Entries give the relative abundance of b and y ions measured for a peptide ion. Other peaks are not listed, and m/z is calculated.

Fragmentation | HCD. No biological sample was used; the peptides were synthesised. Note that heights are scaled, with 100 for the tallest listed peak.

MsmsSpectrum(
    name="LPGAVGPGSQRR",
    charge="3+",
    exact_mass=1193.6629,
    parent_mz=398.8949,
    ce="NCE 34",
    peaks=[(175.119,10,"y1"),(211.144,3,"b2"),(350.696,4,"y6²⁺"),(379.207,19,"y7²⁺"),(428.741,14,"y8²⁺"),(464.260,19,"y9²⁺"),(492.770,100,"y10²⁺"),(541.297,29,"y11²⁺"),(700.385,3,"y6"),(757.406,2,"y7")]
)

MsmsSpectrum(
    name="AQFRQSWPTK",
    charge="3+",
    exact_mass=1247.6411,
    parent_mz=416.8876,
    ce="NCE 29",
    peaks=[(147.113,34,"y1"),(173.110,5,"y3²⁺"),(200.103,27,"b2"),(248.160,21,"y2"),(252.140,1,"b4²⁺"),(345.213,78,"y3"),(451.746,6,"y7²⁺"),(452.725,1,"b7²⁺"),(503.272,5,"b4"),(525.280,100,"y8²⁺"),(531.293,8,"y4"),(589.309,26,"y9²⁺"),(618.325,5,"y5"),(631.331,5,"b5"),(718.363,13,"b6"),(746.383,3,"y6"),(904.442,8,"b7")]
)

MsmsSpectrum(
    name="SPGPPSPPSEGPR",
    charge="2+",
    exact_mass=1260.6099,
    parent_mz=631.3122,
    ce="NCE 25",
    peaks=[(175.119,1,"y1"),(185.092,12,"b2"),(242.114,5,"b3"),(272.172,1,"y2"),(329.193,11,"y3"),(339.166,22,"b4"),(370.190,5,"y7²⁺"),(413.706,1,"y8²⁺"),(436.219,3,"b5"),(458.236,1,"y4"),(462.233,7,"y9²⁺"),(510.759,100,"y10²⁺"),(523.251,14,"b6"),(539.270,89,"y11²⁺"),(545.268,1,"y5"),(587.796,29,"y12²⁺"),(620.304,1,"b7"),(642.321,5,"y6"),(717.357,1,"b8"),(739.373,45,"y7"),(804.389,1,"b9"),(826.405,9,"y8"),(923.458,48,"y9"),(933.431,5,"b10"),(990.453,1,"b11"),(1020.511,5,"y10"),(1077.532,18,"y11")]
)

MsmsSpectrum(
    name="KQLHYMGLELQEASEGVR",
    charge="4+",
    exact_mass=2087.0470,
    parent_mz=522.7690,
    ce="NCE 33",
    peaks=[(175.119,15,"y1"),(257.161,3,"b2"),(274.145,3,"y5²⁺"),(274.187,4,"y2"),(331.209,43,"y3"),(370.245,4,"b3"),(401.207,3,"b6²⁺"),(429.718,19,"b7²⁺"),(460.251,25,"y4"),(486.260,37,"b8²⁺"),(507.304,12,"b4"),(547.283,97,"y5"),(550.781,100,"b9²⁺"),(607.324,38,"b10²⁺"),(618.321,62,"y6"),(670.367,9,"b5"),(671.353,14,"b11²⁺"),(735.874,7,"b12²⁺"),(747.363,62,"y7"),(801.408,8,"b6"),(858.429,14,"b7"),(875.422,3,"y8"),(971.513,14,"b8"),(1100.556,24,"b9"),(1213.640,7,"b10")]
)

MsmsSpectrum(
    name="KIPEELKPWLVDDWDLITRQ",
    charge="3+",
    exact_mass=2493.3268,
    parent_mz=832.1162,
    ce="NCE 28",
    peaks=[(147.076,51,"y1"),(242.186,36,"b2"),(303.178,4,"y2"),(404.225,12,"y3"),(517.309,13,"y4"),(597.324,35,"b5"),(617.863,4,"b10²⁺"),(630.393,22,"y5"),(630.815,5,"y10²⁺"),(667.398,5,"b11²⁺"),(710.408,4,"b6"),(745.420,13,"y6"),(780.396,4,"y12²⁺"),(782.424,6,"b13²⁺"),(828.923,9,"y13²⁺"),(838.503,4,"b7"),(892.970,9,"y14²⁺"),(931.500,18,"y7"),(1014.033,6,"y16²⁺"),(1046.526,20,"y8"),(1078.555,7,"y17²⁺"),(1127.081,100,"y18²⁺"),(1161.553,40,"y9"),(1183.623,7,"y19²⁺"),(1260.622,14,"y10"),(1373.706,5,"y11")]
)

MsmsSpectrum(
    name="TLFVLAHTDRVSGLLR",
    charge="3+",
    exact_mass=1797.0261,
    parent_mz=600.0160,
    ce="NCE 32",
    peaks=[(175.119,7,"y1"),(215.139,20,"b2"),(362.207,7,"b3"),(400.759,4,"y7²⁺"),(458.272,1,"y8²⁺"),(461.276,1,"b4"),(508.796,4,"y9²⁺"),(577.325,11,"y10²⁺"),(577.819,4,"b10²⁺"),(612.844,29,"y11²⁺"),(669.386,53,"y12²⁺"),(718.920,41,"y13²⁺"),(792.454,100,"y14²⁺"),(800.510,3,"y7"),(848.996,1,"y15²⁺")]
)

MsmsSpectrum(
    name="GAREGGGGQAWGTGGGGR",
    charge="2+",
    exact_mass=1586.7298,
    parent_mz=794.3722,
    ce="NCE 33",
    peaks=[(129.066,10,"b2"),(175.119,59,"y1"),(232.140,10,"y2"),(285.167,61,"b3"),(289.162,10,"y3"),(403.205,36,"y5"),(414.210,38,"b4"),(504.252,15,"y6"),(528.253,11,"b6"),(561.274,100,"y7"),(585.274,10,"b7"),(730.343,48,"y16²⁺"),(747.353,81,"y8"),(770.354,16,"b9"),(818.390,59,"y9"),(841.391,70,"b10"),(1003.470,14,"y11"),(1027.470,70,"b11"),(1060.492,18,"y12"),(1117.513,14,"y13"),(1174.535,88,"y14"),(1185.540,15,"b13"),(1242.561,13,"b14"),(1303.577,68,"y15"),(1413.625,13,"b17")]
)

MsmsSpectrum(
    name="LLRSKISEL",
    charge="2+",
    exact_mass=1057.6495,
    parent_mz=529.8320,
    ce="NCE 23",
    peaks=[(132.102,13,"y1"),(261.145,7,"y2"),(348.177,17,"y3"),(383.277,8,"b3"),(399.763,11,"b7²⁺"),(461.261,6,"y4"),(464.285,100,"b8²⁺"),(473.290,63,"y8²⁺"),(598.404,15,"b5"),(676.388,4,"y6"),(711.488,42,"b6"),(798.520,18,"b7"),(832.489,6,"y7")]
)

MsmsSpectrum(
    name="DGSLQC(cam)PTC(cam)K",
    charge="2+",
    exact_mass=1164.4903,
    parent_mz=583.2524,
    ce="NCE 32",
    peaks=[(147.113,11,"y1"),(173.056,21,"b2"),(260.088,66,"b3"),(307.143,28,"y2"),(333.141,1,"y5²⁺"),(373.172,8,"b4"),(397.170,8,"y6²⁺"),(408.191,13,"y3"),(453.712,4,"y7²⁺"),(497.228,1,"y8²⁺"),(501.230,5,"b5"),(505.244,100,"y4"),(661.261,4,"b6"),(665.275,96,"y5"),(758.314,2,"b7"),(793.333,52,"y6"),(906.417,22,"y7"),(993.449,6,"y8"),(1019.392,1,"b9"),(1050.471,1,"y9")]
)

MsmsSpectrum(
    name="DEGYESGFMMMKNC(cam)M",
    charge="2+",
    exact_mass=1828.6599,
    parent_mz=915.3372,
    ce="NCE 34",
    peaks=[(150.058,4,"y1"),(245.077,64,"b2"),(302.098,100,"b3"),(310.089,26,"y2"),(424.132,16,"y3"),(465.162,12,"b4"),(552.227,58,"y4"),(594.204,5,"b5"),(681.236,2,"b6"),(683.260,33,"y11²⁺"),(683.267,33,"y5"),(738.258,4,"b7"),(814.308,20,"y6"),(885.326,4,"b8"),(945.348,12,"y7"),(1016.367,3,"b9"),(1092.417,4,"y8"),(1147.407,1,"b10"),(1149.438,7,"y9"),(1236.470,10,"y10"),(1365.513,3,"y11")]
)

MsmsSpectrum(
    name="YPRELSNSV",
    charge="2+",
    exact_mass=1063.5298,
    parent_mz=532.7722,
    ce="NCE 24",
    peaks=[(118.086,23,"y1"),(205.118,72,"y2"),(261.123,4,"b2"),(319.161,10,"y3"),(373.695,3,"b6²⁺"),(406.193,7,"y4"),(417.224,4,"b3"),(430.717,23,"b7²⁺"),(451.241,21,"y8²⁺"),(474.233,84,"b8²⁺"),(519.277,2,"y5"),(546.267,5,"b4"),(659.351,40,"b5"),(746.383,35,"b6"),(804.421,10,"y7"),(860.426,100,"b7"),(901.474,16,"y8"),(947.458,50,"b8")]
)